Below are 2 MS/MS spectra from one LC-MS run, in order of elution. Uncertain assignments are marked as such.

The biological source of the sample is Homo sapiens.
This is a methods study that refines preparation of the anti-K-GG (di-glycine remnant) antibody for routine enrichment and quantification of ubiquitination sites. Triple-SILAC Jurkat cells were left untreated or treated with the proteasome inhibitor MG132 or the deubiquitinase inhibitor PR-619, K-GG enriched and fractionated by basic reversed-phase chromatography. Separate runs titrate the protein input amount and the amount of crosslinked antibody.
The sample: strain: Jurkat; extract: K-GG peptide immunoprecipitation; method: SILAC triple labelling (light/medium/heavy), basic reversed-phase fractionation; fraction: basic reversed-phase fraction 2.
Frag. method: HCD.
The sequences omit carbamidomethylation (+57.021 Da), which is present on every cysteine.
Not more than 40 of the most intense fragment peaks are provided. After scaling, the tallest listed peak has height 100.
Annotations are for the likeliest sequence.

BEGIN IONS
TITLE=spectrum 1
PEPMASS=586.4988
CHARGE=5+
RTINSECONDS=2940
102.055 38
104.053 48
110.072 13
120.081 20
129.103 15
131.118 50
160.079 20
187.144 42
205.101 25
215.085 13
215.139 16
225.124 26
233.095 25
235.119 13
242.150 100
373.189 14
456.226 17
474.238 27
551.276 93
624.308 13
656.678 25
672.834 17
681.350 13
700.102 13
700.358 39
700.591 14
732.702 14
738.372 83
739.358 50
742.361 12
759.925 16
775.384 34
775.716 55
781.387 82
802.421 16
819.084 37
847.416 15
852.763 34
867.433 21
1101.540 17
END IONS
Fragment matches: 738.372: y6, 802.421: y13^2, 656.678: y16^3 +NHL, 700.358: y17^3 +M, 781.387: y19^3 +EN, 852.763: y21^3 +TI, 242.150: b2 +LQ, 373.189: b3 +M, 474.238: b4 +T, 819.084: b20^3, 1101.540: y9-NH3, 551.276: y9-NH3^2, 225.124: b2-NH3, 456.226: b4-H2O, 187.144: internal TI-CO, 205.101: internal MT-CO, 215.085: internal MT-H2O, 215.139: internal TI, 233.095: internal MT, 235.119: internal PH, 102.055: Imm-E, 104.053: Imm-M, 110.072: Imm-H, 120.081: Imm-F
Sequence: LQMTIENMNHLKFIPHKDYTAN(deam)RL (fairly confident)
Matched intensity: 70%
Bond coverage: 9 of 23
Precursor neutral mass: 2927.458 Da
Order taken from the database: L1-Q2, E6-N7, N9-L11, K12-D18, Y19-T20, A21-L24

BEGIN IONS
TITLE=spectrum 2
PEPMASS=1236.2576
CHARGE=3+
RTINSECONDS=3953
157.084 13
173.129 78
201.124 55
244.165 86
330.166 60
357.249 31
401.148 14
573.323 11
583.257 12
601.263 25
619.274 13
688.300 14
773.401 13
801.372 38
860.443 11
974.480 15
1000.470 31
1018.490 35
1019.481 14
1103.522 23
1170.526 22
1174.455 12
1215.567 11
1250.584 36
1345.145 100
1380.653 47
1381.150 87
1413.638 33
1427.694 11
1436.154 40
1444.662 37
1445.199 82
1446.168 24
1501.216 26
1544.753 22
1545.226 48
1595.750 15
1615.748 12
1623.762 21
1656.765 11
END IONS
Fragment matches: 357.249: y3 +PKI, 1345.145: y23^2, 1380.653: y24^2 +A, 1501.216: y26^2 +IQ, 1544.753: y27^2 +S, 1623.762: y29^2 +GT, 201.124: b2 +TV, 330.166: b3 +E, 619.274: b6 +MGT, 1018.490: b10, 1436.154: y25-NH3^2, 601.263: b6-H2O, 688.300: b7-H2O, 801.372: b8-H2O, 1000.470: b10-H2O, 173.129: a2, 1381.150: y24^2 isotope
Sequence: TVEMGTSIQAPYSLTTQNEKYFEN(deam)SAETDIPKI (doubtful); TVEMGTSIQAPYSLTTQN(deam)EKYFENSAETDIPKI (doubtful); TVEMGTSIQAPYSLTTQ(deam)NEKYFENSAETDIPKI (doubtful)
Same sequence; the site is what is uncertain.
Precursor neutral mass: 3705.751 Da